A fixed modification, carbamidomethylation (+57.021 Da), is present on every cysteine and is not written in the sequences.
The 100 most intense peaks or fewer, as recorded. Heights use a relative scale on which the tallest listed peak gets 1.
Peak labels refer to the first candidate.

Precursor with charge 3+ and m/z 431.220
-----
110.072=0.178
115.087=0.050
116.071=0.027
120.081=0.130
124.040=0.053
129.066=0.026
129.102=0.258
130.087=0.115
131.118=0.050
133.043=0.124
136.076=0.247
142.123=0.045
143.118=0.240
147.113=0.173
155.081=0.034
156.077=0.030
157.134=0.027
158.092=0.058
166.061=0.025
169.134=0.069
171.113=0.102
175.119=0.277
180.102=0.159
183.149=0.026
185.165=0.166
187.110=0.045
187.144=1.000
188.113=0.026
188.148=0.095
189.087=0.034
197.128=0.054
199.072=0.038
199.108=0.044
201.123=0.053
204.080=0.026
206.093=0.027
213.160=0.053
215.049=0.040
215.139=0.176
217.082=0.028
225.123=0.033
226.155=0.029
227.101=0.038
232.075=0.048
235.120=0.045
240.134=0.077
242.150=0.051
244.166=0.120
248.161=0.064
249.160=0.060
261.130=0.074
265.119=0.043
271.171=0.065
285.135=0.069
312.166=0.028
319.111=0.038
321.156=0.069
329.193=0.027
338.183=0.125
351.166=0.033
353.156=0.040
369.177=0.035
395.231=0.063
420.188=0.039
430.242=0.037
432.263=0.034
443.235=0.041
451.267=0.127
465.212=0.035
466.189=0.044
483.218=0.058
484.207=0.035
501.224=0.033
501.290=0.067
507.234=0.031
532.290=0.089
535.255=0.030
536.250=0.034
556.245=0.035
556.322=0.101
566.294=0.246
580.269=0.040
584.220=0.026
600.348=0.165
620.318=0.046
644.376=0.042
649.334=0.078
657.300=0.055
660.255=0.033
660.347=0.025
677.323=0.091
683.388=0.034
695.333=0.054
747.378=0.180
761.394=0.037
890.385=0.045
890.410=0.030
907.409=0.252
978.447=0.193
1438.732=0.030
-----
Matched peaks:
y1 +K	147.113
y2 +T	248.161
y3 +F	395.231
y4 +H	532.290
y5 +Q	660.347
y6 +S	747.378
y7 +C	907.409
y8 +A	978.447
b2 +TL	215.139
y1-H2O	129.102
y1-NH3	130.087
y2-NH3^2+	116.071
y7-NH3	890.385
b2-H2O	197.128
a2	187.144
internal SQH	353.156
immonium H	110.072
immonium F	120.081
immonium C(cam)	133.043
a2 13C	188.148
Matches:
1. TLVACSQHFTK (confidence 99%)
Mods: only the fixed ones | Molecular formula: C56H90N16O17S | Intensity explained: 40% | Observed mass: 1290.638 Da | Residues whose order the peaks leave open: T1-L2

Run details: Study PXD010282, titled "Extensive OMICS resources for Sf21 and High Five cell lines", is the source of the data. The study covers Spodoptera frugiperda and Trichoplusia ni. Experimental condition: strain: Sf21; material: cells; extract: tryptic peptides, high pH reversed-phase prefractionated; method: MaxQuant Andromeda peak list, HCD FTMS. Cleaved with trypsin. Fragment m/z values are singly charged equivalents where a charge could be assigned, and as recorded otherwise.